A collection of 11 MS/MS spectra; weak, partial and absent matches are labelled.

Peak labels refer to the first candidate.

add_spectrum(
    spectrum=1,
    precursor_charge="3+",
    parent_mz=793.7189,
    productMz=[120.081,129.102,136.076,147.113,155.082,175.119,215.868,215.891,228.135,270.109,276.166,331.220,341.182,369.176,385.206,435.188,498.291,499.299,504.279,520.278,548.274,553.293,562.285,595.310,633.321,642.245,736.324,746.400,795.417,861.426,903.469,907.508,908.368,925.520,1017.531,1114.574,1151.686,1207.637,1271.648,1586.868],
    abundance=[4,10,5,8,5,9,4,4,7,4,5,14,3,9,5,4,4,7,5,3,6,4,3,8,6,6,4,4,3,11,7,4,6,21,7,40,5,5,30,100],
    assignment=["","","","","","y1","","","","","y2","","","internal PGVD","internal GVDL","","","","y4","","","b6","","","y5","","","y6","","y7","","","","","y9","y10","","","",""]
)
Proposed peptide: IGPPSTPSGGGGGGDAPGVDLEVETR (confidence 0.90)
Matched intensity: 27% | Cleavages seen: 9 of 25 | Protein: Riboflavin synthase (LOC100840951, I1IHS9) | Protein positions: 86-111 | Neutral mass: 2378.135 Da

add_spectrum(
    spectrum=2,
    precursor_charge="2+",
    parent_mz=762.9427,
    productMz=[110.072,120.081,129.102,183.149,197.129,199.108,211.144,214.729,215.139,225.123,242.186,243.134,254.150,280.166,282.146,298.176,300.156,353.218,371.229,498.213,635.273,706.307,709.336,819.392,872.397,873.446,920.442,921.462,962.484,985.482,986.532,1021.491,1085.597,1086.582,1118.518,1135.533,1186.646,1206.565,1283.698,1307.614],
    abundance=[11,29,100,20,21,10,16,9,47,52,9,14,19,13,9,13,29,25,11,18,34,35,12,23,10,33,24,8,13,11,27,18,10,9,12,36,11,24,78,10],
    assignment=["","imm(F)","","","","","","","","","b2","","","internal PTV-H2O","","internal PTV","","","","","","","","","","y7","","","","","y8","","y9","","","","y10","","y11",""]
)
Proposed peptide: LKPTVLSTYFSIR (confidence 0.90)
Matched intensity: 24% | Cleavages seen: 5 of 12 | Protein: glutamate synthase (ferredoxin) (LOC100827937, I1GRK9) | Protein positions: 653-665 | Neutral mass: 1523.871 Da

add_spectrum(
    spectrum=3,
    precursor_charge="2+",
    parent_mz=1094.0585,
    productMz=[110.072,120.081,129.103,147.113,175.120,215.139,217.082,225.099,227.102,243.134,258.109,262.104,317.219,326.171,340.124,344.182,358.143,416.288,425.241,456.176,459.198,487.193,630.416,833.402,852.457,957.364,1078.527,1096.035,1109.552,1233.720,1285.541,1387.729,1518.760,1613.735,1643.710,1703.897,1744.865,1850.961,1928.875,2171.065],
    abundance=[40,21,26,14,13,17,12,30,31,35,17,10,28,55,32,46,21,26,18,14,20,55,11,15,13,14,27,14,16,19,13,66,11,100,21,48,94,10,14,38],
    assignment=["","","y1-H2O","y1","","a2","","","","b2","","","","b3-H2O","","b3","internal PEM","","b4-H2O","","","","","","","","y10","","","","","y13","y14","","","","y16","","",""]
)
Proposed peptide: IETVPEMPLVISDSAESIEK (confidence 0.90)
Matched intensity: 38% | Cleavages seen: 7 of 19 | Protein: Large ribosomal subunit protein uL4 C-terminal domain-containing protein (LOC100835137, I1H339) | Protein positions: 147-166 | Neutral mass: 2186.102 Da

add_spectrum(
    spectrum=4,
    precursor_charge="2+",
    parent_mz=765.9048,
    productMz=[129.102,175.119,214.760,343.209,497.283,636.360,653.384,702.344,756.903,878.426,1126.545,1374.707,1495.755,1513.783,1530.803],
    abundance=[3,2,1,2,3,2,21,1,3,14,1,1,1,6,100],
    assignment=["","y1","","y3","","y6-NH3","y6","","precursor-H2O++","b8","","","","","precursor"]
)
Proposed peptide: KIASESFDGPRPAR (confidence 0.60)
Neutral mass: 1529.795 Da

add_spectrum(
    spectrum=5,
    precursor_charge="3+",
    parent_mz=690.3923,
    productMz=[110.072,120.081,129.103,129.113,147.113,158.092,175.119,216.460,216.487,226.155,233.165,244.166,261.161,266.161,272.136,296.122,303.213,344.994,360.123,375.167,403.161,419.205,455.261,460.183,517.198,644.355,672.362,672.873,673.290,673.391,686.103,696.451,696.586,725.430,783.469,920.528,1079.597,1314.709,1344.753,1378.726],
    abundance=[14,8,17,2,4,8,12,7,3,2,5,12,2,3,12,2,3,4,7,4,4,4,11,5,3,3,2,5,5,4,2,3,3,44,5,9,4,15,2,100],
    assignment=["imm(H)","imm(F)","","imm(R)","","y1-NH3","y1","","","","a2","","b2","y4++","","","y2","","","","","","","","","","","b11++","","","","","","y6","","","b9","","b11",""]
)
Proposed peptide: LFEPRPPLEHKPPVEKR (confidence 0.90)
Matched intensity: 31% | Cleavages seen: 6 of 16 | Protein: RRM domain-containing protein (LOC100822879, I1I596) | Protein positions: 49-65 | Neutral mass: 2068.155 Da

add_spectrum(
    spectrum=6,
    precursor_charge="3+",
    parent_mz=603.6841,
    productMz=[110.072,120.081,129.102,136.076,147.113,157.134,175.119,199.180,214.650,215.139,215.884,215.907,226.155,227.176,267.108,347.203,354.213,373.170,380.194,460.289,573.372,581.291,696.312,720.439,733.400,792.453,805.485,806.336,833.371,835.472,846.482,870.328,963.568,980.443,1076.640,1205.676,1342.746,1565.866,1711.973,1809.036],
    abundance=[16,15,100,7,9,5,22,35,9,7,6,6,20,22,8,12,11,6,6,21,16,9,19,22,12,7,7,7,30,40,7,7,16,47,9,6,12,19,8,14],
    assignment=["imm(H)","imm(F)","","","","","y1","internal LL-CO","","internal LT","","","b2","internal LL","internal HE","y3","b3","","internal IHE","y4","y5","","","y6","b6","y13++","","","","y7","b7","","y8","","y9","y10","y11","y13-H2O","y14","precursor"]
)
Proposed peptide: PKQIHEIKDFLLTAR (confidence 0.99)
Matched intensity: 58% | Cleavages seen: 13 of 14 | Neutral mass: 1808.030 Da

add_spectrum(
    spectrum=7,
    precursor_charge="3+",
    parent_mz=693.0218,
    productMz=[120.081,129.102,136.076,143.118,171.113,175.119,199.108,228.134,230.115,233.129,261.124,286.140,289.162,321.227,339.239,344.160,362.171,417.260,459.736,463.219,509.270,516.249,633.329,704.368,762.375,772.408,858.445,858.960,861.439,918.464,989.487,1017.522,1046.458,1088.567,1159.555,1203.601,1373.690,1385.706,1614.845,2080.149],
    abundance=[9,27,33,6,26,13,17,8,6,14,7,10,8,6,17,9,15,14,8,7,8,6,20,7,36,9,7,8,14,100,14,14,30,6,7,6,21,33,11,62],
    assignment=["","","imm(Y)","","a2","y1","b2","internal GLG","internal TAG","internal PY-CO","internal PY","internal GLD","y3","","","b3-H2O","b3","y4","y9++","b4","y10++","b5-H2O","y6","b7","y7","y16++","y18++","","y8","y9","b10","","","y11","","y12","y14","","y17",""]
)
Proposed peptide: TPYTAGLGLDAVGVETDKGGR (confidence 0.99)
Matched intensity: 68% | Cleavages seen: 15 of 20 | Protein: Dihydrolipoyl dehydrogenase (LOC100823154, I1HF32) | Protein positions: 311-331 | Neutral mass: 2076.044 Da

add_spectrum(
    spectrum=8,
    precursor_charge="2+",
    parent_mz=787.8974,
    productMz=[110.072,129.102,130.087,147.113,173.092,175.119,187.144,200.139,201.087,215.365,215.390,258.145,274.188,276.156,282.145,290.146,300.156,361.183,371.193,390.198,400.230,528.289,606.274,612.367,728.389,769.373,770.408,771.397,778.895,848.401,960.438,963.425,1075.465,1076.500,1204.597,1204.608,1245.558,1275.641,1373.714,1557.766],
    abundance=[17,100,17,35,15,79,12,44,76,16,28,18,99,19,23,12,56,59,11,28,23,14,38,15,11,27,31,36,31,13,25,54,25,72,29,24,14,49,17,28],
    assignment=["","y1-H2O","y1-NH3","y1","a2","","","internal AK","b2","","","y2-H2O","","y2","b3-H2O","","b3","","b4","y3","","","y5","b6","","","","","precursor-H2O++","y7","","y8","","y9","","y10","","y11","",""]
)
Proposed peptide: EAVAKLDEISENEK (confidence 0.99)
Matched intensity: 55% | Cleavages seen: 10 of 13 | Protein: UTP--glucose-1-phosphate uridylyltransferase (LOC100830469, I1ISL8) | Protein positions: 19-32 | Neutral mass: 1573.780 Da

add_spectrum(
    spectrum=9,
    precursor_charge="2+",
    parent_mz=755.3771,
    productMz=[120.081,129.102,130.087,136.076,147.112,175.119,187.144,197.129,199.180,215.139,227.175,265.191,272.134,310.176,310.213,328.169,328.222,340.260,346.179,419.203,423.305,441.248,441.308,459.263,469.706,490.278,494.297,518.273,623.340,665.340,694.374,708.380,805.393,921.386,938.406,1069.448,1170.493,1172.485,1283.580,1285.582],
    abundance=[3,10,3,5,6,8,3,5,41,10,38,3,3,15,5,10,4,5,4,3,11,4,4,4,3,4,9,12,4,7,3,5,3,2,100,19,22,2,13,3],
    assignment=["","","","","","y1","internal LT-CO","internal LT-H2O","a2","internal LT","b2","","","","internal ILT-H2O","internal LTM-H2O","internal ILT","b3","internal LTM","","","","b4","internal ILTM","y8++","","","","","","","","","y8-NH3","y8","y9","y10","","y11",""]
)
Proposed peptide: LILTMPTSMSMER (confidence 0.90)
Matched intensity: 72% | Cleavages seen: 5 of 12 | Protein: Cysteine synthase (LOC100839817, I1HC84) | Protein positions: 162-174 | Neutral mass: 1508.740 Da

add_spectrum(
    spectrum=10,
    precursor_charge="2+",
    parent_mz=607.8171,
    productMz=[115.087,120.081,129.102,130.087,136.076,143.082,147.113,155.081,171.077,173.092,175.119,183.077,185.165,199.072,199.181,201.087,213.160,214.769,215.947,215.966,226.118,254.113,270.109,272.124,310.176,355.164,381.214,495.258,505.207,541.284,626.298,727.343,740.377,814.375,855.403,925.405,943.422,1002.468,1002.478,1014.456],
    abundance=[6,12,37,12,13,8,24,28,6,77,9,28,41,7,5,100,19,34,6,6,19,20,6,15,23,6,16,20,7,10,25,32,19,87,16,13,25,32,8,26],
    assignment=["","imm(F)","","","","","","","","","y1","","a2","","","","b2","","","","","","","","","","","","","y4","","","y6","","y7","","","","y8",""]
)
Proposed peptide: LVFDAQHQTR (confidence 0.90)
Matched intensity: 15% | Cleavages seen: 5 of 9 | Protein: Subtilisin-like protease (BRADI_2g51440v3, A0A0Q3N0I0) | Protein positions: 721-730 | Neutral mass: 1213.620 Da

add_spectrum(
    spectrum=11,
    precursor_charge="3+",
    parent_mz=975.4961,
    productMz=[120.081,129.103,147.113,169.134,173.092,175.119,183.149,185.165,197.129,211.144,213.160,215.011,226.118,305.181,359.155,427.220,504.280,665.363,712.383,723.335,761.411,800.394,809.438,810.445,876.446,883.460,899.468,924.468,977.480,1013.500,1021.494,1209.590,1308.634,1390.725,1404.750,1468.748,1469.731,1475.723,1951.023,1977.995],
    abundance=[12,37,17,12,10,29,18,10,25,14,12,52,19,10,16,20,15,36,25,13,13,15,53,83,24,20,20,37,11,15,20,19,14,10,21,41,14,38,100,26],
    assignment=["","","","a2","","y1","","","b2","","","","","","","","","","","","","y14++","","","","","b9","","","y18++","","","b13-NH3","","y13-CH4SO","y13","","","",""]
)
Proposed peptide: VPISM[+15.9949]GNALPLTDMPLGTAM[+15.9949]HNIEITR (confidence 0.55)
Neutral mass: 2923.466 Da

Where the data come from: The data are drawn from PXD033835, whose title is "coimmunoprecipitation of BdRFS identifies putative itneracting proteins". Taxonomy: Brachypodium distachyon. The study looks for proteins that interact with the Brachypodium distachyon Regulator of Stress and Flowering protein (BdRFS) in healthy leaf tissue. An N-terminally His-SUMO-tagged BdRFS, truncated by its first 45 residues to make it soluble, was used as bait for co-immunoprecipitation, and the eluted proteins were identified by LC-MS/MS. Enzymatic digestion was performed using trypsin. The peptides were measured on Q Exactive HF. Fragment m/z values are singly charged equivalents where a charge could be assigned, and as recorded otherwise.